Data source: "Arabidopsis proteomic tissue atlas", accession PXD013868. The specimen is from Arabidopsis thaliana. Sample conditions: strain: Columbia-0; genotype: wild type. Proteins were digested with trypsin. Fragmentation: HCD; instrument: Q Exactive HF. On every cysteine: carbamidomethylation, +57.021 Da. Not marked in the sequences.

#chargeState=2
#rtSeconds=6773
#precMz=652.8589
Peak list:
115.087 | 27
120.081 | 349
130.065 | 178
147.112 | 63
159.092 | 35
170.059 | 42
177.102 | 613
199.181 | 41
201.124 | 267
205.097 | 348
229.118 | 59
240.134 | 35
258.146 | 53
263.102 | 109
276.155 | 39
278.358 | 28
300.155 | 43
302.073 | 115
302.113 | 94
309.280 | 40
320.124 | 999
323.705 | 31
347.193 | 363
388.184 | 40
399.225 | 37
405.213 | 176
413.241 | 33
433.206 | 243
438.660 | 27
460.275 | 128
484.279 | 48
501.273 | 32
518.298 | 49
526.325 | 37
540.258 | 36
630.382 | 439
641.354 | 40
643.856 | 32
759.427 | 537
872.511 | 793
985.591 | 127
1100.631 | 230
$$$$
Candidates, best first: {"GFDILEGLIAEK": 0.99}
Calculated mass: 1303.7024 Da
Intensity explained: 87%
Bond coverage: 9 of 11
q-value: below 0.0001
Measured neutral mass: 1303.703 Da
Peak assignments:
Imm-F: 120.08
y1: 147.11
a2: 177.10
DI-CO internal: 201.12
b2: 205.10
DI internal: 229.12
y2-H2O: 258.15
FD internal: 263.10
y2: 276.16
LEG internal: 300.16
b3-H2O: 302.11
b3: 320.12
y3: 347.19
a4: 405.21
ILEG internal: 413.24
b4: 433.21
y4: 460.28
y6: 630.38
p-H2O^2+: 643.86
y7: 759.43
y8: 872.51
y9: 985.59
y10: 1100.63